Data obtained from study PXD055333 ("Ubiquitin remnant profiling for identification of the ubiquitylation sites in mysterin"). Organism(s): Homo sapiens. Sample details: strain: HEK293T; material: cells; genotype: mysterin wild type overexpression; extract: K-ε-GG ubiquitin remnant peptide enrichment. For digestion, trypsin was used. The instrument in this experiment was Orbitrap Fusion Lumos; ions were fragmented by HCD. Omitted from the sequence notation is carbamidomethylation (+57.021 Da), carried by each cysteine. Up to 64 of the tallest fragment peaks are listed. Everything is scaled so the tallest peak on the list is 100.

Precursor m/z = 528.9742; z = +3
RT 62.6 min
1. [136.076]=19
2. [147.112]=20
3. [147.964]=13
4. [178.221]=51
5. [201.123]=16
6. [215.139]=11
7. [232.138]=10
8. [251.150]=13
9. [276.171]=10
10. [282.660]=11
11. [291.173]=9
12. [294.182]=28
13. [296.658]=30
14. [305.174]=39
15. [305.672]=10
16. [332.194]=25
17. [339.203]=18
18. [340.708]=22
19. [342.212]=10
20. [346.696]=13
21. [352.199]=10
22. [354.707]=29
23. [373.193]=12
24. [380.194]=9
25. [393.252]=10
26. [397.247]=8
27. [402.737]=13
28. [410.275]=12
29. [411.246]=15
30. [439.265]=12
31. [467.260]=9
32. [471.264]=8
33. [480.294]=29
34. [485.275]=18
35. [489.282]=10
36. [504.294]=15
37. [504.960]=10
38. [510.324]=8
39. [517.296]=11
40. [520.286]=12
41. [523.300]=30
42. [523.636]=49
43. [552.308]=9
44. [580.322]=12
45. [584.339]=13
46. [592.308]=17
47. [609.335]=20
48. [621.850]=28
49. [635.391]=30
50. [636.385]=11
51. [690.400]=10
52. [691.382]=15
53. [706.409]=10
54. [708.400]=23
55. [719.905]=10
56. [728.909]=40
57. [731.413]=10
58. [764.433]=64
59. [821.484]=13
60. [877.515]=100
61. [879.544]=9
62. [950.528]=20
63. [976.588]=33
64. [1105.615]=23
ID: KTLHEVLEK[GG]VFK
Estimated confidence: firm, 99%
Molecular formula: C73H121N19O20; Monoisotopic mass: 1583.9035 Da; Protein's organism: Homo sapiens; Order taken from the database: T2-L3
Fragment ions:
147.112: y1
294.182: y2
393.252: y3
635.391: y4
764.433: y5
877.515: y6
439.265: y6++
976.588: y7
1105.615: y8
621.850: y9++
728.909: y11++
480.294: b4
609.335: b5
305.174: b5++
708.400: b6
354.707: b6++
821.484: b7
411.246: b7++
950.528: b8
719.905: b11++
276.171: y2-H2O
232.138: b4-NH3++
592.308: b5-NH3
296.658: b5-NH3++
690.400: b6-H2O
691.382: b6-NH3
402.737: b7-NH3++
467.260: b8-NH3++
523.300: precursor-NH3+++
215.139: int(TL)
251.150: int(LH)
342.212: int(K[GG]V)
352.199: int(TLH)
380.194: int(LHE)
485.275: int(LEK[GG])
489.282: int(K[GG]VF)
584.339: int(VLEK[GG])
523.636: precursor-NH3+++ iso1